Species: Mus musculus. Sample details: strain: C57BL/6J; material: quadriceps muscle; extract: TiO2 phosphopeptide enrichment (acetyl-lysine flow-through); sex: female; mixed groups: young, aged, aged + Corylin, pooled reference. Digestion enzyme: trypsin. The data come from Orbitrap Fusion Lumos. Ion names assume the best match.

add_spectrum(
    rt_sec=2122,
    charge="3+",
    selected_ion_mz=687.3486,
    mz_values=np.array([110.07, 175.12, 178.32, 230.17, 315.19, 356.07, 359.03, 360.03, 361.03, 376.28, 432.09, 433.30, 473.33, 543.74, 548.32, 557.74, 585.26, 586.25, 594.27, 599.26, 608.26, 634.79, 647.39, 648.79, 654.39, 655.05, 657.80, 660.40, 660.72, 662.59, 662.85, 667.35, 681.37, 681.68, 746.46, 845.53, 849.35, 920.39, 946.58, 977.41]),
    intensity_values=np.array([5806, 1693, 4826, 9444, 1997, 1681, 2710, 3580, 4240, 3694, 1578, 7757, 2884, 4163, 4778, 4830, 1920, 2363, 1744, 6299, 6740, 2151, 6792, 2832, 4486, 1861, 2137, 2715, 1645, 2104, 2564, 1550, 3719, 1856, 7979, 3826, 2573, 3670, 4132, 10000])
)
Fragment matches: 376.28 (y1) | 433.30 (y2) | 548.32 (y3) | 647.39 (y4) | 746.46 (y5) | 845.53 (y6) | 946.58 (y7) | 849.35 (b6) | 920.39 (b7) | 977.41 (b8) | 557.74 (b9 2+) | 608.26 (b10 2+) | 657.80 (b11 2+) | 599.26 (b10-H2O 2+) | 648.79 (b11-H2O 2+) | 110.07 (immonium H) | 230.17 (tag ion)
Top candidate: [TMT6plex]-C[Methylthio]QGGNNAGHTVVVDGK[TMT6plex] (confidence 99%)
Calculated monoisotopic mass: 2059.0345 Da | Mass error: -5.1 ppm | Intensity explained: 61% | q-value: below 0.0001 | Protein match: Adenylosuccinate synthetase isozyme 1 (Adss1, P28650) | Species: Mus musculus | Precursor neutral mass: 2059.024 Da